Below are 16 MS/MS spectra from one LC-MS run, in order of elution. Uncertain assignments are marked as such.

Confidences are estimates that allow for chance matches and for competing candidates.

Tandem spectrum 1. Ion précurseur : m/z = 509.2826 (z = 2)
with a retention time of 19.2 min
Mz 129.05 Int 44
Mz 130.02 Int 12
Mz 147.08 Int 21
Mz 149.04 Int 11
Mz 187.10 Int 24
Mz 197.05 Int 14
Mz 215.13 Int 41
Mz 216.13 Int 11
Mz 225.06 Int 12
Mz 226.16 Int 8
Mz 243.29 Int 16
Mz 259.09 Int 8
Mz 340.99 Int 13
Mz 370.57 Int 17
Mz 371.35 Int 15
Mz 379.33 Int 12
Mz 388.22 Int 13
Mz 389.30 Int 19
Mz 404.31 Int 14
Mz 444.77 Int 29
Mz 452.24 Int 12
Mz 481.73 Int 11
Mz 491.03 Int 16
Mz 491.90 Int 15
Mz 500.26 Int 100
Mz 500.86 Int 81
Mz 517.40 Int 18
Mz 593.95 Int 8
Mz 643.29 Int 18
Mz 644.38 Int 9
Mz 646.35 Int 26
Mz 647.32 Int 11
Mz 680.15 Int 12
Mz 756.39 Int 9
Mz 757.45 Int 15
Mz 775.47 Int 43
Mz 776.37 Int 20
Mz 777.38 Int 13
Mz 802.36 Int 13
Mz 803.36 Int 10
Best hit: ELEEIRTK
Probability: 0.75
Other contenders: EIEELRTK, probability 0.25
Neutral mass: 1016.551 Da
Ion assignments, assuming the first:
- y1-H2O, 129.05
- y1, 147.08
- a2, 215.13
- b2-H2O, 225.06
- b2, 243.29
- y4++, 259.09
- y6++, 388.22
- y3, 404.31
- y7++, 444.77
- prec-H2O++, 500.26
- y4, 517.40
- y5, 646.35
- y5 13C, 647.32
- y6-H2O, 757.45
- y6, 775.47
- y6 13C, 776.37

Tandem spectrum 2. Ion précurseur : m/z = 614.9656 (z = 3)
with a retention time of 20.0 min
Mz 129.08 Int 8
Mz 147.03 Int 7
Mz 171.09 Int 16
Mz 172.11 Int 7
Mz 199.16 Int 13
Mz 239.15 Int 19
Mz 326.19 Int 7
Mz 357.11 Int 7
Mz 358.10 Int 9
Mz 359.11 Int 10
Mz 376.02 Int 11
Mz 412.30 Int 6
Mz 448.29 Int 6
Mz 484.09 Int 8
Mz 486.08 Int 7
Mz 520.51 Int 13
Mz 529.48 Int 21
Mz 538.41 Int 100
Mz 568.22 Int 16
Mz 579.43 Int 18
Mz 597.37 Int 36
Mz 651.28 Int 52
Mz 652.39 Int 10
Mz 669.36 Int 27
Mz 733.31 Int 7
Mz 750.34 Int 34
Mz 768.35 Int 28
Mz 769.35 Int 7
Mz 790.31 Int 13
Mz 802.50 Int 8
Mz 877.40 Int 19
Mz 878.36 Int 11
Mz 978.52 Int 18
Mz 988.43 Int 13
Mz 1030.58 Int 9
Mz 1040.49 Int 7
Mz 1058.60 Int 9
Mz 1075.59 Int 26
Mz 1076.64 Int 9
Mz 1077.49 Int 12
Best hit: THTEVTVPTSNGDQTQK
Probability: 0.99
PTMs: none
Neutral mass: 1841.875 Da
Stretches of unproven order: T1-H2, T3-V5, N11-Q16
Ion assignments:
- y1-H2O, 129.08
- y1, 147.03
- b2, 239.15
- y3-NH3, 359.11
- b9++, 484.09
- y10-H2O++, 529.48
- y10++, 538.41
- b5, 568.22
- b6-H2O, 651.28
- b6-H2O 13C, 652.39
- b6, 669.36
- b7-H2O, 750.34
- b7, 768.35
- b7 13C, 769.35
- y7, 790.31
- y8, 877.40
- y8 13C, 878.36
- y9, 978.52
- y10, 1075.59
- y10 13C, 1076.64

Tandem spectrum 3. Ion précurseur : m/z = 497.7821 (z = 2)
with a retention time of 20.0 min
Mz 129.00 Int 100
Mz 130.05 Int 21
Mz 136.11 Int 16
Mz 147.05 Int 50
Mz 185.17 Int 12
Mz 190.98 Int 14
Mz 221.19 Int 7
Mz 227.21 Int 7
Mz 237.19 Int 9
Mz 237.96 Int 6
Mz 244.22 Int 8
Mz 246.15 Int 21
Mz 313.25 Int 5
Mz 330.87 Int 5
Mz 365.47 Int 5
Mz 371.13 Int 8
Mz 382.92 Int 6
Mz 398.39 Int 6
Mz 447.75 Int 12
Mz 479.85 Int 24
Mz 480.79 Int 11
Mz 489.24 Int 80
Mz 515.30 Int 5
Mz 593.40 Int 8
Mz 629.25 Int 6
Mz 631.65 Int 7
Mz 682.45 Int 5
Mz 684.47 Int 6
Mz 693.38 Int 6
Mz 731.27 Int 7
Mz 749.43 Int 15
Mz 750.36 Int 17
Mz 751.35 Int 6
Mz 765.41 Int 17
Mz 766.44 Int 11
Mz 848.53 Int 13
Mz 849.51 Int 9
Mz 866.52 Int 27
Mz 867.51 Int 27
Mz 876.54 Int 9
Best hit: KTGDLYAVK
Probability: 0.99
PTMs: none
Neutral mass: 993.550 Da
Stretches of unproven order: G3-D4, Y6-A7
Ion assignments:
- y1-H2O, 129.00
- immonium Y, 136.11
- y1, 147.05
- y2, 246.15
- b5, 515.30
- y5, 593.40
- b7-H2O, 731.27
- b7, 749.43
- y7, 765.41
- y7 13C, 766.44
- b8, 848.53
- y8, 866.52

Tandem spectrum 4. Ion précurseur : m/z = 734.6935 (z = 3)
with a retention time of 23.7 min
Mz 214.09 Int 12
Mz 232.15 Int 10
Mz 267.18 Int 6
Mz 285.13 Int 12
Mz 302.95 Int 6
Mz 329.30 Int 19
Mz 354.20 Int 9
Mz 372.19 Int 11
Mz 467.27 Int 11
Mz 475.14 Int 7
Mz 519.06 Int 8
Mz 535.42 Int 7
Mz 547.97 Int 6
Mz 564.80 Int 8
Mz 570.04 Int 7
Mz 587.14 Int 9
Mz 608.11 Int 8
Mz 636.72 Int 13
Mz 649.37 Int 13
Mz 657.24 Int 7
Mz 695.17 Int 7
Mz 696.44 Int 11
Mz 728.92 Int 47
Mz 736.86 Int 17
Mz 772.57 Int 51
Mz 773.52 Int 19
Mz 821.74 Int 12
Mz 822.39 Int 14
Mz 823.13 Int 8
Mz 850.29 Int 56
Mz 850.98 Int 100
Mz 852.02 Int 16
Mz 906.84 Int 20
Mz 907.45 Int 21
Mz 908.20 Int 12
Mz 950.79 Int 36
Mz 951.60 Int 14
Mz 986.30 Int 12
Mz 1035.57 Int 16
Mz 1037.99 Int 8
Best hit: SGSASLGVAANDHPSSLQNHPR
Probability: 0.90
PTMs: none
Neutral mass: 2201.059 Da
Stretches of unproven order: S1-S3, A10-D12, P14-R22
Ion assignments:
- b3-H2O, 214.09
- b3, 232.15
- b4-H2O, 285.13
- b4, 302.95
- b5-H2O, 372.19
- a6, 475.14
- y10++, 587.14
- prec-H2O+++, 728.92
- y13++, 736.86
- y14++, 772.57
- y15++, 822.39
- y16++, 850.29
- y17++, 907.45
- y18++, 950.79
- y19++, 986.30
- y9, 1035.57

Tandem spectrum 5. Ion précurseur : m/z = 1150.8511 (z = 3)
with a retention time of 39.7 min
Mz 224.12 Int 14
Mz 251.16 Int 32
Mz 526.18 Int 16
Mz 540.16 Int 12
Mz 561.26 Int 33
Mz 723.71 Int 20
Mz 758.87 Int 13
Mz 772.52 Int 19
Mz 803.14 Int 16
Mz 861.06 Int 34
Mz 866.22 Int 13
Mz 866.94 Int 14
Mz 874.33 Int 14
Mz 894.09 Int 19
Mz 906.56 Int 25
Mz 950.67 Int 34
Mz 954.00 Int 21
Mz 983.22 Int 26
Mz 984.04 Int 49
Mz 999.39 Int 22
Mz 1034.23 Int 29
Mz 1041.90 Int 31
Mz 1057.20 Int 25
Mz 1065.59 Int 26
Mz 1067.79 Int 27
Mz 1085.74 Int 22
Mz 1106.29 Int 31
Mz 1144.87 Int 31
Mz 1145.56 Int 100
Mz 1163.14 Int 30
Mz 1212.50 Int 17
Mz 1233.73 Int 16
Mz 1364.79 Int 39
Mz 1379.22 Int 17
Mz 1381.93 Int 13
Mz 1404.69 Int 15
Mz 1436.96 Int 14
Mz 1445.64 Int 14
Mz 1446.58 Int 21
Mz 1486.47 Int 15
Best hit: HLTQQDTRPAEQSLDMDDKDYSEADGLSER
Probability: 0.90
PTMs: none
Neutral mass: 3449.531 Da
Stretches of unproven order: H1-L2, Q5-D6, T7-D15, M16-D17, K19-D20, Y21-D25, L27-R30
Ion assignments:
- b2, 251.16
- y5, 561.26
- b15++, 861.06
- y15++, 866.22
- b26+++, 983.22
- b17++, 984.04
- y27+++, 1034.23
- b18++, 1041.90
- y28+++, 1067.79
- prec-H2O+++, 1144.87
- b20++, 1163.14
- y24++, 1364.79
- b24-H2O++, 1379.22
- b25++, 1445.64
- y26++, 1486.47

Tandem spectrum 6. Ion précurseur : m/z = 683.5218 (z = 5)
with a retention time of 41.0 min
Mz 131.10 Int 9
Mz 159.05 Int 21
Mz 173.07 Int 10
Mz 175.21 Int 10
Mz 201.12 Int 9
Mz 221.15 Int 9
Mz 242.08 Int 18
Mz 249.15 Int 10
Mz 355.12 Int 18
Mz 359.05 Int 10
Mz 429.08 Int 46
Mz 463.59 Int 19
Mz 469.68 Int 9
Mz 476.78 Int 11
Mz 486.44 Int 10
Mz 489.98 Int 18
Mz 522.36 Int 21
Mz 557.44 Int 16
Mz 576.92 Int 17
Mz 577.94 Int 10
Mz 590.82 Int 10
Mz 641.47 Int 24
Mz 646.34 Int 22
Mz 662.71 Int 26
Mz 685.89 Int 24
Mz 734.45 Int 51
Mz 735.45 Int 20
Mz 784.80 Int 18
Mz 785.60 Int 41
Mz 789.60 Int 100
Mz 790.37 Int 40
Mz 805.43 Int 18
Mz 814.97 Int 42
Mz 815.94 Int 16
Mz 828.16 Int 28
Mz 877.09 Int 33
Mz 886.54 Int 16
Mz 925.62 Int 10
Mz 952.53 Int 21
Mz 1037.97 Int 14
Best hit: ASTPYNHHGSRDSGPPPSTVSEAEFEEIMKR
Probability: 0.90
PTMs: none
Neutral mass: 3412.573 Da
Stretches of unproven order: A1-S2, T3-P15, P17-S18, T19-S21, A23-E24, E26-K30
Ion assignments:
- a2, 131.10
- b2, 159.05
- y1, 175.21
- b3-H2O, 242.08
- y7++, 476.78
- b15+++, 522.36
- y9++, 576.92
- y10++, 641.47
- b14++ or y12++, 734.45
- y13++, 784.80
- y6, 805.43
- y15++, 877.09
- y16++, 925.62
- y7, 952.53

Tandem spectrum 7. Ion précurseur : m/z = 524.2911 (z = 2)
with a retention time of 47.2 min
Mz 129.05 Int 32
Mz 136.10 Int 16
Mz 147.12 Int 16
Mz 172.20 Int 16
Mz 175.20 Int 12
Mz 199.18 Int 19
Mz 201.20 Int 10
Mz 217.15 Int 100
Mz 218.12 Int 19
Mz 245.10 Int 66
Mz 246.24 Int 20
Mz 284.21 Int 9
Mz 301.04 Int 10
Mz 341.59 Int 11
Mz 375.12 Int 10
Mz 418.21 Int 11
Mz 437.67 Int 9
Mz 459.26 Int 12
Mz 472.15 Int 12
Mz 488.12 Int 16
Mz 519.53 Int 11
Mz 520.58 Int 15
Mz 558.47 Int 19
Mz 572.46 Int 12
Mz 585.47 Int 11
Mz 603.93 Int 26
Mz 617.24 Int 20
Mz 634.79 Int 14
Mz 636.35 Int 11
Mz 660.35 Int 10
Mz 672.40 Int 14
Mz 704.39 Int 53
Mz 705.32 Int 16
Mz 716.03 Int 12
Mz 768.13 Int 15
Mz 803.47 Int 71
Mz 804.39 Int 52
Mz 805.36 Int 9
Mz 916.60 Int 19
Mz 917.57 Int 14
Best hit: MLVSEIEVK
Probability: 0.99
PTMs: none
Neutral mass: 1046.568 Da
Stretches of unproven order: E5-I6, E7-V8
Ion assignments:
- y1-H2O, 129.05
- y1, 147.12
- a2, 217.15
- b2, 245.10
- y3, 375.12
- y5, 617.24
- y6, 704.39
- y6 13C, 705.32
- y7, 803.47
- y8, 916.60
- y8 13C, 917.57

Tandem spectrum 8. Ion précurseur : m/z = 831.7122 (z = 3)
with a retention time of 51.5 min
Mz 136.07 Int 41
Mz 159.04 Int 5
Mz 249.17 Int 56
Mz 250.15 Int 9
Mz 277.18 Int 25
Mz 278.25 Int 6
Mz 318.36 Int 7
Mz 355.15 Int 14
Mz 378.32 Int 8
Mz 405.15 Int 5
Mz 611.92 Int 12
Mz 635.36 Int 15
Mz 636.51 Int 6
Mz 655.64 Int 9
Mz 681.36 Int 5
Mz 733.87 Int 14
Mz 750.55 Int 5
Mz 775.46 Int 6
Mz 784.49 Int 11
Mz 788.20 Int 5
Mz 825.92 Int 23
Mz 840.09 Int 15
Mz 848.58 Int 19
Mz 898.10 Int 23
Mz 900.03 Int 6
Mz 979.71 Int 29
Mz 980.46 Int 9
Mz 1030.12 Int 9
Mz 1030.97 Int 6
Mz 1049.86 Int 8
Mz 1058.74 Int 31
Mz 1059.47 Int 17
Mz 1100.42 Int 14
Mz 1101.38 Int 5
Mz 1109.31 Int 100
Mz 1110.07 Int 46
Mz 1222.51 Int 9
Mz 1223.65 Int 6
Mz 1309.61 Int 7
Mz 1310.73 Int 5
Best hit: YLTGTYVQEESPEDMDAGGRFK
Probability: 0.99
PTMs: none
Neutral mass: 2492.115 Da
Stretches of unproven order: Y1-L2, P12-M15, A17-K22
Ion assignments:
- immonium Y, 136.07
- a2, 249.17
- b2, 277.18
- y6++, 318.36
- b3, 378.32
- y11++, 611.92
- y6, 635.36
- y12++, 655.64
- b6-H2O, 681.36
- y20-H2O+++, 733.87
- y7, 750.55
- y14-H2O++, 775.46
- y14++, 784.49
- prec-H2O+++, 825.92
- y15++, 848.58
- y16++, 898.10
- y17++, 979.71
- y18++, 1030.12
- y19++, 1058.74
- y20++, 1109.31
- y11, 1222.51
- y11 13C, 1223.65
- y12, 1309.61
- y12 13C, 1310.73

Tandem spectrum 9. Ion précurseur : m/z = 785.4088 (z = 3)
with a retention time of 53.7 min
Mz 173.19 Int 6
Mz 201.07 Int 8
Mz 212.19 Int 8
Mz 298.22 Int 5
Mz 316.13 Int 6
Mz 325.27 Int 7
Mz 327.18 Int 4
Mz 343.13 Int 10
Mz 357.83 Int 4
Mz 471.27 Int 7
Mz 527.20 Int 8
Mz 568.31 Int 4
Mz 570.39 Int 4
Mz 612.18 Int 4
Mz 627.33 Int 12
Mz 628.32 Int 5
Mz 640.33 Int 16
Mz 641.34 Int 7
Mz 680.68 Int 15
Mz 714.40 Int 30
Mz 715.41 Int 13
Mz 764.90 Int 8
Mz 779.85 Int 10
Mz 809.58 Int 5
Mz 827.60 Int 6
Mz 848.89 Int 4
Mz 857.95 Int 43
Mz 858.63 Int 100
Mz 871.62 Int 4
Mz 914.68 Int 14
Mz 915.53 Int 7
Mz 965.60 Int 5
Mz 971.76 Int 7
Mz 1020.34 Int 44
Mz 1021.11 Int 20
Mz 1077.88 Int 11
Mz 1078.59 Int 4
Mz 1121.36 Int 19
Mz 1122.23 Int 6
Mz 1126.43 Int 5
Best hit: ISDPNLPPRSESFSISGVQPAR
Probability: 0.99
PTMs: none
Neutral mass: 2353.205 Da
Stretches of unproven order: P7-S14, P20-R22
Ion assignments:
- a2, 173.19
- b2, 201.07
- b3-H2O, 298.22
- b3, 316.13
- y3-H2O, 325.27
- y3, 343.13
- y7++, 357.83
- y4, 471.27
- b5, 527.20
- y5, 570.39
- y6, 627.33
- y6 13C, 628.32
- b6, 640.33
- b6 13C, 641.34
- y19+++, 680.68
- y7, 714.40
- y7 13C, 715.41
- prec-H2O+++, 779.85
- y8, 827.60
- y16-H2O++, 848.89
- y16++, 857.95
- y17++, 914.68
- y18++, 971.76
- y19++, 1020.34
- y20++, 1077.88
- y21++, 1121.36

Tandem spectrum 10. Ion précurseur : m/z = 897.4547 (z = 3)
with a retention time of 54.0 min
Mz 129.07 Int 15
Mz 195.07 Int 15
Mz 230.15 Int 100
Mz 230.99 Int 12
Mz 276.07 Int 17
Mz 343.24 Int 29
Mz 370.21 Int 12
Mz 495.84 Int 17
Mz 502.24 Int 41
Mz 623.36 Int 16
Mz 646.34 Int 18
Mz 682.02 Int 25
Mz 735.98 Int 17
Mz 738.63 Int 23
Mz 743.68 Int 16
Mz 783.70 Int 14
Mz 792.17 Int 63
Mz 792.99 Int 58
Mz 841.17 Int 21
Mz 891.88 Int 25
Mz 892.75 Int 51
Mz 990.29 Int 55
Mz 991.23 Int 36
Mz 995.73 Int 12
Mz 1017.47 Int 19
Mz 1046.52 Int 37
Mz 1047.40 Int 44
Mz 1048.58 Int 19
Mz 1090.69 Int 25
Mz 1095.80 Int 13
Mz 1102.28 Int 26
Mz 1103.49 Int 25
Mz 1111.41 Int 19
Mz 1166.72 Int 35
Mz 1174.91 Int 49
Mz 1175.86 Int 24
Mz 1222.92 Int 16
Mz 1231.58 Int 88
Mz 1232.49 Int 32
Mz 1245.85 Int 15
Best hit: TQIQQLPEHIKEPMWETVPEEK
Probability: 0.90
PTMs: none
Neutral mass: 2689.342 Da
Stretches of unproven order: T1-Q2, P7-E12, P13-M14, W15-V18, P19-E20, E21-K22
Ion assignments:
- y1-H2O, 129.07
- b2, 230.15
- y2, 276.07
- b3, 343.24
- y4, 502.24
- y10++, 623.36
- y19+++, 783.70
- prec-H2O+++, 891.88
- y16++, 990.29
- y8, 1017.47
- y17++, 1046.52
- y19++, 1174.91
- y20++, 1231.58

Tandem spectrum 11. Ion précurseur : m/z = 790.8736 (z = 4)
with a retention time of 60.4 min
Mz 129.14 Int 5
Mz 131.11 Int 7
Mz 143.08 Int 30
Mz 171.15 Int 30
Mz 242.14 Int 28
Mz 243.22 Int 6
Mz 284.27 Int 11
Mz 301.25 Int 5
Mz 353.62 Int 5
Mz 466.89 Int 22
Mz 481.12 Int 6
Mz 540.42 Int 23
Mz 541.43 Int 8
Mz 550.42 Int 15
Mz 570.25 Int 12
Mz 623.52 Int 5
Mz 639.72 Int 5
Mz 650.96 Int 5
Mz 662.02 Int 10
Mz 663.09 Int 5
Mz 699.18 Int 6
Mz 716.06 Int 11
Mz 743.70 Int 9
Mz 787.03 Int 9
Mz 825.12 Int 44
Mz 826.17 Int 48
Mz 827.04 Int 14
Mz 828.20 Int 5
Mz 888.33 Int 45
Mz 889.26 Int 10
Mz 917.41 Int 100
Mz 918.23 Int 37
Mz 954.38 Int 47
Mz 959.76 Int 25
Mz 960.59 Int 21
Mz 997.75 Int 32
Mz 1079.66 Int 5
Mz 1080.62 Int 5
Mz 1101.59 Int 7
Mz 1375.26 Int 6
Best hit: AVLQSWTDNERLVPNDGADFPEHSSYGR
Probability: 0.90
PTMs: none
Neutral mass: 3159.465 Da
Stretches of unproven order: A1-V2, T7-N9, E10-R11, L12-V13, P14-D16, G17-D19, P21-E22, H23-R28
Ion assignments:
- a2, 143.08
- b2, 171.15
- b3, 284.27
- y6++, 353.62
- y8++, 466.89
- y9++, 540.42
- y15+++, 550.42
- b11++, 650.96
- y12++, 662.02
- y19+++, 716.06
- y15++, 825.12
- y22+++, 826.17
- y23+++, 888.33
- y24+++, 917.41
- y25+++, 959.76
- y26+++, 997.75
- y9, 1079.66

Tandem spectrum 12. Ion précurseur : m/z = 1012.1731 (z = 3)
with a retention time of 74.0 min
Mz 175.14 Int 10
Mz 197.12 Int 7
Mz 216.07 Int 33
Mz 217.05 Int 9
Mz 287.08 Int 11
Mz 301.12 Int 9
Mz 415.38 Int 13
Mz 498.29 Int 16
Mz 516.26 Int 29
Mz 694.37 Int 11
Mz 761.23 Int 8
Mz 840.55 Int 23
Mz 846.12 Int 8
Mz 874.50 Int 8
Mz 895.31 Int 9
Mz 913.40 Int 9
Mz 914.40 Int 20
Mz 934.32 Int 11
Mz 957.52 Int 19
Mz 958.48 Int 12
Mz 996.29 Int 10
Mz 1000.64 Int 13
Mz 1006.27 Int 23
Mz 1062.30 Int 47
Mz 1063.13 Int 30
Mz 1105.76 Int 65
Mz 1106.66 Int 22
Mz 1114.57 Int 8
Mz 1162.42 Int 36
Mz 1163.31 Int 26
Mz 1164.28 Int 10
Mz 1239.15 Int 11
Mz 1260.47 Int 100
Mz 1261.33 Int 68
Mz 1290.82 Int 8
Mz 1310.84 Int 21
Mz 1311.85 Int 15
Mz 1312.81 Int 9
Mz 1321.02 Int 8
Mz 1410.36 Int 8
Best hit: SQAQTPVLSPSLPDMSLSTHPSVQAGGWR
Probability: 0.90
PTMs: none
Neutral mass: 3033.497 Da
Stretches of unproven order: S1-Q2, P6-V7, P10-L12, P13-H20, P21-W28
Ion assignments:
- y1, 175.14
- b2, 216.07
- b3, 287.08
- b4, 415.38
- b5-H2O, 498.29
- b5, 516.26
- b7-H2O, 694.37
- y24+++, 840.55
- y25+++, 874.50
- y17++, 913.40
- y9, 957.52
- y9 13C, 958.48
- prec-H2O+++, 1006.27
- y20++, 1062.30
- y21++, 1105.76
- y22++, 1162.42
- y24++, 1260.47
- y25++, 1310.84
- y27++, 1410.36

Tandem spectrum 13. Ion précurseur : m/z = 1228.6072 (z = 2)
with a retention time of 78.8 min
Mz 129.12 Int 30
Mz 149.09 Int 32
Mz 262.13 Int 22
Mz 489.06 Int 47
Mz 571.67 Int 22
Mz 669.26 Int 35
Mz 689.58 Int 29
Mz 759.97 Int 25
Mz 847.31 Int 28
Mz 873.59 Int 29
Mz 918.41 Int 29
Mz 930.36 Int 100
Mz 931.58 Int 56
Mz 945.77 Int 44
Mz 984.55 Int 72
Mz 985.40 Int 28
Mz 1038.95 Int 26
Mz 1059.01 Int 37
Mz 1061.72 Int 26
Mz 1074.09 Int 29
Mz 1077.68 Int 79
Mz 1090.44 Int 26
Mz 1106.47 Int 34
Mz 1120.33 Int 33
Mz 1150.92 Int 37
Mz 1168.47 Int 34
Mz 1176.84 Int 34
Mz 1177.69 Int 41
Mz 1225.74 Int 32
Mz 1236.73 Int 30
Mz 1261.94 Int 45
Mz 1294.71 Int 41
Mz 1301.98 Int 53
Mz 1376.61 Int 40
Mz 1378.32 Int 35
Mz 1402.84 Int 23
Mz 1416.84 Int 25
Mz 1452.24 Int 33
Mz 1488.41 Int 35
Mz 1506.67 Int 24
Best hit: SSGLGSPTGSFNSTVFGPSSLNSLR
Probability: 0.90
PTMs: none
Neutral mass: 2455.200 Da
Stretches of unproven order: S1-S6, P7-V15, P18-R25
Ion assignments:
- y4 or b6, 489.06
- b8-H2O, 669.26
- y8, 873.59
- y9, 930.36
- y19++, 984.55
- y10, 1077.68

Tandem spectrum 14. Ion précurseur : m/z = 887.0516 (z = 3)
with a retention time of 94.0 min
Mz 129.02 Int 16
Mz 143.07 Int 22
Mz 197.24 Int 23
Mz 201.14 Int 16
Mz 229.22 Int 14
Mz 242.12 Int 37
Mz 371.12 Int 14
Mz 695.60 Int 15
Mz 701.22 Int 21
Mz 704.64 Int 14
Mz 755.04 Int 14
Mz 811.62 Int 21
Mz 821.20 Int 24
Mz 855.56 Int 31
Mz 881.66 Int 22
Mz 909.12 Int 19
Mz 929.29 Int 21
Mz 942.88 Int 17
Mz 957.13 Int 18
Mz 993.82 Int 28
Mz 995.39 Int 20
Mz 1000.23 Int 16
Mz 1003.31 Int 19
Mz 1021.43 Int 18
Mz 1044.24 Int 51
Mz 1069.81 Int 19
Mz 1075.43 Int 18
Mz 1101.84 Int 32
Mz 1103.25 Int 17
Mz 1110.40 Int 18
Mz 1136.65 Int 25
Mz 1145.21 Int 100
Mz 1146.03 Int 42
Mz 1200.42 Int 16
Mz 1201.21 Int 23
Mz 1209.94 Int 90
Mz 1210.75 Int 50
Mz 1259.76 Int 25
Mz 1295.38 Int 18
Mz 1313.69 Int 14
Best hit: AAVESDTEFWDKMQAEWEEMAR
Probability: 0.99
PTMs: none
Neutral mass: 2658.133 Da
Stretches of unproven order: F9-D11, K12-Q14, A15-E16, W17-R22
Ion assignments:
- b2, 143.07
- b3, 242.12
- b4, 371.12
- y11++, 704.64
- y6, 821.20
- y13++ or b15++, 855.56
- y14++, 929.29
- y15++, 993.82
- y8, 1021.43
- y16++, 1044.24
- y17++, 1101.84
- y18++, 1145.21
- y19++, 1209.94

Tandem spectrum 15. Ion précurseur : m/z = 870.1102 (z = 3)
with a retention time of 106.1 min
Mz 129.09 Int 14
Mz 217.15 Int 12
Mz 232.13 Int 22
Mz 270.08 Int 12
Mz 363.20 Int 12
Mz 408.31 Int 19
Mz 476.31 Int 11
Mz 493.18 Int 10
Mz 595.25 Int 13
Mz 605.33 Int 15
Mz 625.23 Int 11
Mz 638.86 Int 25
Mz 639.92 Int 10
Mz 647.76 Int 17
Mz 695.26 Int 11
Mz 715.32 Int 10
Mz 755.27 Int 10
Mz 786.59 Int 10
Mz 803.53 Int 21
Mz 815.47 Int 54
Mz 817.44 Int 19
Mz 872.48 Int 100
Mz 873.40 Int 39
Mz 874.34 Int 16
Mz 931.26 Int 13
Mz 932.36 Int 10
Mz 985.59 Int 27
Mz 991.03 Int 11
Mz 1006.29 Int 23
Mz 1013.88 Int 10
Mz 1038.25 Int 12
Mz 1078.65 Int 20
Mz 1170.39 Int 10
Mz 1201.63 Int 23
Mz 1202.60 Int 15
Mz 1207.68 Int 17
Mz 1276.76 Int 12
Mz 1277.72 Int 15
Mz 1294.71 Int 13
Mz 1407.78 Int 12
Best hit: KGSLSIEDTFESISELGPLELMGR
Probability: 0.99
PTMs: none
Neutral mass: 2607.309 Da
Stretches of unproven order: K1-E7, D8-F10, S14-E15, P18-L19, G23-R24
Ion assignments:
- y2, 232.13
- y3, 363.20
- y7++, 408.31
- y4, 476.31
- y5, 605.33
- b12-H2O++, 638.86
- b12++, 647.76
- b7, 715.32
- b15-H2O++, 803.53
- y7, 815.47
- y8, 872.48
- y8 13C, 873.40
- y9, 985.59
- b10, 1078.65
- y11, 1201.63
- y11 13C, 1202.60
- b11, 1207.68
- b12, 1294.71
- b13, 1407.78

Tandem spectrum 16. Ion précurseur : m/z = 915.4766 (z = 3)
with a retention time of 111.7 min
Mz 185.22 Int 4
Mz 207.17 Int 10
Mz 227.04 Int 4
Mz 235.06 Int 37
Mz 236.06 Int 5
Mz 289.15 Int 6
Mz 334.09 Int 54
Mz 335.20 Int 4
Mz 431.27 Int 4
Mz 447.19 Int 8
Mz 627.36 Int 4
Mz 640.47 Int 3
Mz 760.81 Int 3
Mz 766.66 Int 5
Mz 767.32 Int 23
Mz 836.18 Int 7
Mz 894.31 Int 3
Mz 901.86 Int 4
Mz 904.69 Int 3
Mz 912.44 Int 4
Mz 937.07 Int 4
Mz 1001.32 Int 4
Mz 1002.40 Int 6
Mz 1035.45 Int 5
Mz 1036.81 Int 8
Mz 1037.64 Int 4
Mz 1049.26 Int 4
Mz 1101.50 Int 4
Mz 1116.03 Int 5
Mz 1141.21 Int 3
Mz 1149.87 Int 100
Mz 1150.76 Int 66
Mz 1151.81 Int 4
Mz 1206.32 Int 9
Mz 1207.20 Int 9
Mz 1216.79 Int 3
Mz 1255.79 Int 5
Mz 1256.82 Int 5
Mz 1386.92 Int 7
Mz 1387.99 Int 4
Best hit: SFVIPEAEAEWVGLTLEEALEKQR
Probability: 0.99
PTMs: none
Neutral mass: 2743.408 Da
Stretches of unproven order: S1-F2, P5-L14, T15-L16, E17-E21, K22-R24
Ion assignments:
- a2, 207.17
- b2, 235.06
- b3, 334.09
- y3, 431.27
- b4, 447.19
- y8, 1002.40
- y18++ or b19++, 1036.81
- y20++, 1149.87
- y21++, 1206.32
- y10, 1216.79
- y22++, 1255.79

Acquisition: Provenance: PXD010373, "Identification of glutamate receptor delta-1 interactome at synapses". Species of origin: Mus musculus. Synaptic membranes from P15 brains; IP with anti-GluD1 or rabbit IgG cross-linked to protein G magnetic beads; on-bead trypsin/LysC digestion, C18 StageTip; nanoLC C18 50 cm, 100 min gradient; Orbitrap Fusion, HCD, ion trap MS/MS. Recorded for this sample: strain: Swiss; material: brain synaptic membrane fraction; time: postnatal day 15; extract: immunoprecipitation, on-bead tryptic digest. The proteins were cleaved with trypsin. Instrument: Orbitrap Fusion Lumos; fragmentation: HCD. Low-resolution MS/MS; allow 0.5 m/z on fragment masses.